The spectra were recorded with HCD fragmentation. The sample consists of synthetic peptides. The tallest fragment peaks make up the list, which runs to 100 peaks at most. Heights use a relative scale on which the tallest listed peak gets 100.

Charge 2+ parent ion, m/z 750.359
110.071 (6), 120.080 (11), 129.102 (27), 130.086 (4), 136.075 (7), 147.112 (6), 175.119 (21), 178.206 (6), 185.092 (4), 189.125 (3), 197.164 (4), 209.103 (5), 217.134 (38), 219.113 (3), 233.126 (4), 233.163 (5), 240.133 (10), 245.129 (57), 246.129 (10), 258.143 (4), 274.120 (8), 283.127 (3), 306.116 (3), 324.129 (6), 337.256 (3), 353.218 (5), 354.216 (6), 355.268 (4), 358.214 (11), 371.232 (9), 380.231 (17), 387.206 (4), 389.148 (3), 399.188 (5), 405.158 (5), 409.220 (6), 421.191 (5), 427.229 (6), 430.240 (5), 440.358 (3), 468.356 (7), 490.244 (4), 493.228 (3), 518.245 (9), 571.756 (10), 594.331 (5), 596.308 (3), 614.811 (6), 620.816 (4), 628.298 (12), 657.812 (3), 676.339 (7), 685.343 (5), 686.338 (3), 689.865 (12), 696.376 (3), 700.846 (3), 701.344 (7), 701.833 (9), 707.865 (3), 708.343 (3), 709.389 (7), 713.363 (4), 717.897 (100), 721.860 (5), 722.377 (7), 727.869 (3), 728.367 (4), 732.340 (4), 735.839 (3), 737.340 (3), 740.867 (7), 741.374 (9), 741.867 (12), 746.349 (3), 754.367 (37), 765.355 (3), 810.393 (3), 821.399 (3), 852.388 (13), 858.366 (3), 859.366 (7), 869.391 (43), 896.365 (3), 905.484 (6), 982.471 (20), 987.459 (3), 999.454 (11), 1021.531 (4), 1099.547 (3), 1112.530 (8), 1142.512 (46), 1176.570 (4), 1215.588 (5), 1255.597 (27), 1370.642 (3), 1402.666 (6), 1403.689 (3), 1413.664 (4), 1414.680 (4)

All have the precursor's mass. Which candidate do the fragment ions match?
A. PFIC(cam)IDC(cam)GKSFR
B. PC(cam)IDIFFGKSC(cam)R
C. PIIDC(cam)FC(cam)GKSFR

A, that is, PFIC(cam)IDC(cam)GKSFR. For the b and y ions, the match counts are 16 for A, 5 for B and 7 for C.

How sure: 99%
Explained peaks:
immonium F	120.080
y1+	175.119
a2+	217.134
b2+	245.129
internal IC(cam)-CO	246.129
internal IC(cam)	274.120
b3+	358.214
internal IC(cam)I	387.206
internal C(cam)ID	389.148
y3+	409.220
internal FIC(cam)	421.191
a4+	490.244
b4+	518.245
y9++	571.756
y5+	594.331
y10++	628.298
y11++	701.833
y6-NH3+	737.340
b6+	746.349
y6+	754.367
y7+	869.391
y8+	982.471
y9+	1142.512
y10+	1255.597
y11+	1402.666